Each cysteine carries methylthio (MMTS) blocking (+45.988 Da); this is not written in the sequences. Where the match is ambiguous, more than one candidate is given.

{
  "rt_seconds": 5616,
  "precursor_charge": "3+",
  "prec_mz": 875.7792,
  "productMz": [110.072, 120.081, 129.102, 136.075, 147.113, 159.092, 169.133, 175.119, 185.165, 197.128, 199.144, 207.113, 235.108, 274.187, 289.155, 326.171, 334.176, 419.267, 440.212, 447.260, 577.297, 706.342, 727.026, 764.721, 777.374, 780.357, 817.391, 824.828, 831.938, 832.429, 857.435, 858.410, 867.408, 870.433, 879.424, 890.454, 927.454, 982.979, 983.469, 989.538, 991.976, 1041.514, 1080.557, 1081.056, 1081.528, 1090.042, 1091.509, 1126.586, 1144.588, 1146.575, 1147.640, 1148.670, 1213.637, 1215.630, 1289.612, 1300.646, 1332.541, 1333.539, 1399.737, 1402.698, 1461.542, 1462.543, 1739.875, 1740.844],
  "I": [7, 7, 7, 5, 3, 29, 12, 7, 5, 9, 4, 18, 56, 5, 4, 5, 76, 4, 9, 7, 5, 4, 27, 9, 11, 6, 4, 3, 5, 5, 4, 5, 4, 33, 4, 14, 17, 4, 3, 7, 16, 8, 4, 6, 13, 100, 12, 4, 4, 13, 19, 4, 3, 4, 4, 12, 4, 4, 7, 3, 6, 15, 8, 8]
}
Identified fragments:
| m/z | ion |
|---|---|
| 110.072 | immonium H |
| 120.081 | immonium F |
| 169.133 | int. PV-CO |
| 175.119 | y1 |
| 197.128 | int. PV |
| 207.113 | a2 |
| 235.108 | b2 |
| 274.187 | y2 |
| 289.155 | y5 2+ |
| 326.171 | int. PVE |
| 334.176 | b3 |
| 419.267 | a4 |
| 440.212 | int. PVEN |
| 447.260 | b4 |
| 577.297 | y5 |
| 706.342 | y6 |
| 764.721 | y21 3+ |
| 777.374 | y7 |
| 870.433 | y16 2+ |
| 890.454 | y8 |
| 927.454 | y17 2+ |
| 982.979 | y18-H2O 2+ |
| 983.469 | y18-NH3 2+ |
| 989.538 | y9 |
| 991.976 | y18 2+ |
| 1041.514 | y19 2+ |
| 1081.528 | y20-NH3 2+ |
| 1090.042 | y20 2+ |
| 1126.586 | y10 |
| 1146.575 | y21 2+ |
| 1213.637 | y11 |
| 1300.646 | y12 |
| 1399.737 | y13 |
| 1739.875 | y16 |
Proposed sequence: SFVLPVENPQDVSSHVIAESSEVR
Certainty: 99%
Bond coverage: 18 of 23 | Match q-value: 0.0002 | Precursor neutral mass: 2624.316 Da | Order taken from the database: S1-F2, P9-D11, S20-E22

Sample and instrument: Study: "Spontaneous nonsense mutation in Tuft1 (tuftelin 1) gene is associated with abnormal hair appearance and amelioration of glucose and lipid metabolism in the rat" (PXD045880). The sample analysed here came from Rattus norvegicus. Proteins were subjected to digestion with trypsin. Mass spectrometer Orbitrap Exploris 480, fragmentation HCD.